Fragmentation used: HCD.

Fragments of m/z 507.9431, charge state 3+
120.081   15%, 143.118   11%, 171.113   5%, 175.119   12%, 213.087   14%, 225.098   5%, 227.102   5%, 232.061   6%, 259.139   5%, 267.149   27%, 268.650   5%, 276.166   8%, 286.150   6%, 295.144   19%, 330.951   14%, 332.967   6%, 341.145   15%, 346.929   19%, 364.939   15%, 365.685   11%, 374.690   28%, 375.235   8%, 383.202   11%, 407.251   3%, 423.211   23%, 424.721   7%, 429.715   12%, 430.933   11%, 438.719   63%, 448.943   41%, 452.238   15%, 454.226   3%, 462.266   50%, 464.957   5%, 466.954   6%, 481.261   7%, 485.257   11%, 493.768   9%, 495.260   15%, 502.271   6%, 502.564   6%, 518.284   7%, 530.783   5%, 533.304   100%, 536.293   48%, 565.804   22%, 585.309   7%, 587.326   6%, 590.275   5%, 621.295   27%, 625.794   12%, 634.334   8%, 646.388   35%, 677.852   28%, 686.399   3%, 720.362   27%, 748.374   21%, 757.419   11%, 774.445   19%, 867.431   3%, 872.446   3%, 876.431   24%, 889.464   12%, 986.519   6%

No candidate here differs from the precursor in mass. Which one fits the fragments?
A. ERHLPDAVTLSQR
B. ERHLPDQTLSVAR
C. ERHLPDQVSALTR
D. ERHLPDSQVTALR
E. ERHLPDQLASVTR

It is E, ERHLPDQLASVTR. Matched b and y ion counts: 11 for A, 14 for B, 15 for C, 11 for D and 20 for E.

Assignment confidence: 0.99
Interpreted peaks:
  175.119 y1
  213.087 internal PD
  259.139 y2-NH3
  268.650 b4++
  276.166 y2
  286.150 b2
  341.145 internal PDQ
  365.685 b6-H2O++
  374.690 b6++
  375.235 y3
  407.251 internal RHL
  423.211 b3
  429.715 b7-H2O++
  438.719 b7++
  454.226 internal LPDQ
  462.266 y4
  485.257 y9-NH3++
  493.768 y9++
  495.260 b8++
  502.271 p-NH3+++
  518.284 b4-H2O
  530.783 b9++
  533.304 y5
  536.293 b4
  646.388 y6
  748.374 b6
  757.419 y7-NH3
  774.445 y7
  872.446 y8-NH3
  876.431 b7
  889.464 y8
  986.519 y9